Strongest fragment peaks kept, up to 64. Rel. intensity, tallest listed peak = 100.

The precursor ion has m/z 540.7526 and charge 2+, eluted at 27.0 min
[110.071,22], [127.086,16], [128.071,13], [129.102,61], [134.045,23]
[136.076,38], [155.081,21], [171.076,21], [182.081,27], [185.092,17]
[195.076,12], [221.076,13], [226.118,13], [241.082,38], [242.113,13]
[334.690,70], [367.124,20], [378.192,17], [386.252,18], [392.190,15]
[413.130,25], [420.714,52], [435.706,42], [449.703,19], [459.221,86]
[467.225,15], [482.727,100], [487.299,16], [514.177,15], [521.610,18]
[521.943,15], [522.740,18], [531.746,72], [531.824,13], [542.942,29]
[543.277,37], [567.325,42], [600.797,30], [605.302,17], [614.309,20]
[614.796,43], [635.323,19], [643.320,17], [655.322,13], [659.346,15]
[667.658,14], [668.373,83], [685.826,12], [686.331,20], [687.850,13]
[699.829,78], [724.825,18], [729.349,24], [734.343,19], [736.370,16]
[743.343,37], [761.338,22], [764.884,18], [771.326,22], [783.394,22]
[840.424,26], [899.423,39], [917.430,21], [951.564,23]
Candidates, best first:
#1 [-17.0265]-QEGDTTRKY (prob. 99%)
PTMs: cyclisation to pyroglutamate on the N-terminus | Elemental formula: C45H69N13O18 | Precursor mass error: +2.1 ppm | Share of listed intensity explained: 33% | From protein: Nuclear receptor coactivator 2 (NCOA2, Q15596) | Position in protein: 1455-1463 | Organism: Homo sapiens | Order not shown by the fragments: Q1-E2, T6-R7
Fragment annotation: 136.076 [Imm-Y], 182.081 [y1+], 241.082 [b2+], 334.690 [y5++], 386.252 [TRK internal], 413.130 [b4+], 420.714 [y7++], 487.299 [TTRK internal], 514.177 [b5+], 531.746 [precursor-H2O++], 567.325 [y4+], 668.373 [y5+], 771.326 [b7+], 783.394 [y6+], 840.424 [y7+], 899.423 [b8+]

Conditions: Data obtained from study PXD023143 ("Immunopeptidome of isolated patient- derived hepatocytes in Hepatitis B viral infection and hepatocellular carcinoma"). Origin (species): Homo sapiens. The sample: extract: HLA-I bound peptides (immunoprecipitation). These are peptides measured without any protease digest. The peptide ions were fragmented by HCD; the mass spectrometer was Orbitrap Fusion Lumos.